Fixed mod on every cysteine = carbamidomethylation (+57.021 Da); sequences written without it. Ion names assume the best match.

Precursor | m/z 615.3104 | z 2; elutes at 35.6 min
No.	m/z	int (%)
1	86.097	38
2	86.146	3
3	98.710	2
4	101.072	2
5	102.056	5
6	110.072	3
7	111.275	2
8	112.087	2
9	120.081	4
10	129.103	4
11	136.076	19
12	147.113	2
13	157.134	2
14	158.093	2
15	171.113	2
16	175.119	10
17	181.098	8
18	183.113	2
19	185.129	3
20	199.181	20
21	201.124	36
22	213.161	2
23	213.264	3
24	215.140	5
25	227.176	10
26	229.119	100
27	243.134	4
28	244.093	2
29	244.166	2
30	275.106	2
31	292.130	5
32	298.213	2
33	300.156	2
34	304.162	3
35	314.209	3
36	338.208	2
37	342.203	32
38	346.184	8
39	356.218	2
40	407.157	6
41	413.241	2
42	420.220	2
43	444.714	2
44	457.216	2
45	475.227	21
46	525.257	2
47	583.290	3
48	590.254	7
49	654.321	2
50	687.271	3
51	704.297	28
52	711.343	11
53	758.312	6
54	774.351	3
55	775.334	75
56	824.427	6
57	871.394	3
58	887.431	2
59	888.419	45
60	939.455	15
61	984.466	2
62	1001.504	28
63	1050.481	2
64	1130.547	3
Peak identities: 175.119 = y1 +R, 346.184 = y3 +GN, 475.227 = y4 +Q(deam), 590.254 = y5 +D, 704.297 = y6 +N, 775.334 = y7 +A, 888.419 = y8 +I, 444.714 = y8^2, 1001.504 = y9 +I, 1130.547 = y10 +E, 229.119 = b2 +VE, 342.203 = b3 +I, 158.093 = y1-NH3, 457.216 = y4-H2O, 687.271 = y6-NH3, 758.312 = y7-NH3, 871.394 = y8-NH3, 201.124 = a2, 314.209 = a3, 157.134 = IA-CO internal, 185.129 = IA internal, 199.181 = II-CO internal, 215.140 = EI-CO internal, 227.176 = II internal, 243.134 = EI internal, 298.213 = IIA internal, 338.208 = EII-H2O internal, 356.218 = EII internal, 86.097 = imm(L/I), 102.056 = imm(E), 112.087 = imm(R-NH3)
Putative peptide: VEIIANDQ(deam)GNR (0.60); else VEILANDQ(deam)GNR (0.35)
These differ only by I and L, which have the same mass.
Neutral mass: 1228.606 Da

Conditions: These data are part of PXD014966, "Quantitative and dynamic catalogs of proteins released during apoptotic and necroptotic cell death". Origin (species): Homo sapiens. Enzyme used for proteolysis: trypsin. Precursor fragmentation: HCD.